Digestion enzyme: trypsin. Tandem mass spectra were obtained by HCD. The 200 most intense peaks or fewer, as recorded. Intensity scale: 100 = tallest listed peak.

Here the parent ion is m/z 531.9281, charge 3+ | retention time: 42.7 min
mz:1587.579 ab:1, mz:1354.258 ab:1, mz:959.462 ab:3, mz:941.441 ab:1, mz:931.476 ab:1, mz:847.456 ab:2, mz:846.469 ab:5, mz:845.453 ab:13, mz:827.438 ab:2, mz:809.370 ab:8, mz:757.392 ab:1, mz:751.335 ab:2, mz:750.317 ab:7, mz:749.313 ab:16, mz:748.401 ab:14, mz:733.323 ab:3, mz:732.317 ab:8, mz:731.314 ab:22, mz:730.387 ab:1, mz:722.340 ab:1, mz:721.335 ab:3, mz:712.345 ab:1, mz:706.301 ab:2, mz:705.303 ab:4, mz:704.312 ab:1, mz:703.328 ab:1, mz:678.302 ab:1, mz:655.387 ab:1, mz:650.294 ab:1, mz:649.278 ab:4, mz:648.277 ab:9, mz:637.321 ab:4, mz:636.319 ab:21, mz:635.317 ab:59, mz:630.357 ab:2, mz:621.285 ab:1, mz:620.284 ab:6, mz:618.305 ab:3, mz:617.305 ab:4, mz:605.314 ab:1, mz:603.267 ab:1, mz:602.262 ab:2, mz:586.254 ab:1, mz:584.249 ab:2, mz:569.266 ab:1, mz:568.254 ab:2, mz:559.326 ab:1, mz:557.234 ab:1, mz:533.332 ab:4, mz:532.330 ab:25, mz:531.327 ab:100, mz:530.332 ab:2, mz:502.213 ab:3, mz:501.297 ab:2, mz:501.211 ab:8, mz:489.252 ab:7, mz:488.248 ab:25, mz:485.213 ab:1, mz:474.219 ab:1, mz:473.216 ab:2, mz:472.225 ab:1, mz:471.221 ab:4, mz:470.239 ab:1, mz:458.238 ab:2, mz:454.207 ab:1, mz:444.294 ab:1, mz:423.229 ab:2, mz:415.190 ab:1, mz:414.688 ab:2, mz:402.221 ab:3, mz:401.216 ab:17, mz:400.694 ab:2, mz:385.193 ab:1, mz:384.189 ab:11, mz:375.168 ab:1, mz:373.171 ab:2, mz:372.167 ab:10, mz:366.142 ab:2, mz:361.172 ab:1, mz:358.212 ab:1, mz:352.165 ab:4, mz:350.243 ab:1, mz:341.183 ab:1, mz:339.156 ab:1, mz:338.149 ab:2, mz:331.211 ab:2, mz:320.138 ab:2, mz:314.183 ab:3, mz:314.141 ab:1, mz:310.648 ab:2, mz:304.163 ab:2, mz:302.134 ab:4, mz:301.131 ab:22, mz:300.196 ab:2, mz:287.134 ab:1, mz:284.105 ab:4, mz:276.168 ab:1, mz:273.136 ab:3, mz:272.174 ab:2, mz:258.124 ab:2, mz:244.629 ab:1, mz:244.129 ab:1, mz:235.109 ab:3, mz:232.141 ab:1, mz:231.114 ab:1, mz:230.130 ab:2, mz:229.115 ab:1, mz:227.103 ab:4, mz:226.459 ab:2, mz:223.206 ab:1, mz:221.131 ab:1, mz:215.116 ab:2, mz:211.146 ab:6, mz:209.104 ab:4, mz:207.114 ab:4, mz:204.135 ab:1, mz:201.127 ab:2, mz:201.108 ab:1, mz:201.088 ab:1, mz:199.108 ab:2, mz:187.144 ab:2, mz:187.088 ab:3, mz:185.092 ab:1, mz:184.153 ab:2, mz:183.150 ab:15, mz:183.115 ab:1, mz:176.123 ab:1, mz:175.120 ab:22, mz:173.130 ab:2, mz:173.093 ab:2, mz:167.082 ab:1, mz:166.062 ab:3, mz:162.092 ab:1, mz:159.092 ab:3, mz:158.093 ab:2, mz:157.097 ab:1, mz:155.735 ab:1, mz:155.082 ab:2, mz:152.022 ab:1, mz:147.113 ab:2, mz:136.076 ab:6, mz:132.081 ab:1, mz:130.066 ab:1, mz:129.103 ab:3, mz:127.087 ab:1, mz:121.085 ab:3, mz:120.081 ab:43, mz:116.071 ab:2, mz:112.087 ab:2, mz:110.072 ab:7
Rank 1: YHAEFTPLFSPER - 0.99
Chemical formula: C75H104N18O21 | Matched intensity: 61% | Backbone bonds with an ion: 11 of 12 | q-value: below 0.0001 | Measured neutral mass: 1592.762 Da
Ions assigned:
y1: 175.120
y2: 304.163
y3: 401.216
y3^2: 201.108
y4: 488.248
y4^2: 244.629
y5: 635.317
y6: 748.401
y7: 845.453
y7^2: 423.229
b2: 301.131
b3: 372.167
b4: 501.211
b5: 648.277
b6^2: 375.168
b8: 959.462
y1-NH3: 158.093
y2-NH3: 287.134
y3-NH3: 384.189
y4-H2O: 470.239
y4-NH3: 471.221
y5-H2O: 617.305
y6-H2O: 730.387
y7-H2O: 827.438
b6-H2O: 731.314
b7-H2O^2: 414.688
a2: 273.136
a4: 473.216
a5: 620.284
a8: 931.476
int. SP-CO: 157.097
int. SP-H2O: 167.082
int. AE-CO: 173.093
int. PL-CO: 183.150
int. SP: 185.092
int. TP: 199.108
int. AE: 201.088
int. FS-CO: 207.114
int. HA: 209.104
int. PL: 211.146
int. PE: 227.103
int. FS: 235.109
int. HAE-H2O: 320.138
int. HAE: 338.149
int. PLF: 358.212
int. HAEF: 485.213
imm(H): 110.072
imm(R-NH3): 112.087
imm(F): 120.081
imm(Y): 136.076
imm(F) 13C: 121.085
y1 13C: 176.123
int. PL-CO 13C: 184.153
b2 13C: 302.134
b3 13C: 373.171
y3-NH3 13C: 385.193
y3 13C: 402.221
b7-H2O^2 13C: 415.190
y4-NH3 13C: 472.225
a4 13C: 474.219
y4 13C: 489.252
b4 13C: 502.213
y5-H2O 13C: 618.305
a5 13C: 621.285
y5 13C: 636.319
y5 13C2: 637.321
b5 13C: 649.278
b6-H2O 13C: 732.317
b6-H2O 13C2: 733.323